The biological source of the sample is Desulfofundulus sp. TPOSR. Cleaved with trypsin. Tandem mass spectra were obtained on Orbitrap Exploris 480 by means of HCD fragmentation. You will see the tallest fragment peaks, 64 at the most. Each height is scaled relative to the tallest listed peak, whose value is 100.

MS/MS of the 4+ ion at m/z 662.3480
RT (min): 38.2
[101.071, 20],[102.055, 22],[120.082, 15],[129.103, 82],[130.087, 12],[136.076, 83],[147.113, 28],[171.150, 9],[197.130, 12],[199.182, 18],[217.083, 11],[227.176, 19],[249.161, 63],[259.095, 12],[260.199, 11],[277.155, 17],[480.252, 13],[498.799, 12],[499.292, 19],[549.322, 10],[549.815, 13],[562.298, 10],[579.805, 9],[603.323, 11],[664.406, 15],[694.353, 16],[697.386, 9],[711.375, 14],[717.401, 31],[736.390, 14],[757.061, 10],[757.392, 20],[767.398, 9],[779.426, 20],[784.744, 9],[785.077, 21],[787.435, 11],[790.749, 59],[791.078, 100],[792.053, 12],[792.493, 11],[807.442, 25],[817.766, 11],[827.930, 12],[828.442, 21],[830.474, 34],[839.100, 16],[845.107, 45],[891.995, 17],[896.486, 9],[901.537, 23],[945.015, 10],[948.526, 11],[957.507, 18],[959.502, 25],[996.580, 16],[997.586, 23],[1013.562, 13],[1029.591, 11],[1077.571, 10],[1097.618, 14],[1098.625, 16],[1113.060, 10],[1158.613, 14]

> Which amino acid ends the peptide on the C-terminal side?
Lysine (K)

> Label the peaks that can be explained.
- 102.06: immonium E
- 120.08: immonium F
- 129.10: y1-H2O
- 130.09: y1-NH3
- 136.08: immonium Y
- 147.11: y1
- 249.16: a2
- 260.20: y2
- 277.16: b2
- 664.41: y5
- 697.39: y11++
- 757.06: y18+++
- 757.39: y18+++ M+1
- 790.75: y19+++
- 791.08: y19+++ M+1
- 792.49: y6
- 827.93: y13++
- 845.11: y20+++
- 892.00: y14++
- 948.53: y15++
- 1077.57: y17++

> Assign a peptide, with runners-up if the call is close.
IYTDEELKNFTEEELKEFKIK, high

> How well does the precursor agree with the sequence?
The theoretical m/z is 662.3442, which gives an error of +5.8 ppm.

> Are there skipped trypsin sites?
The count is 3, after K8, K16 and K19.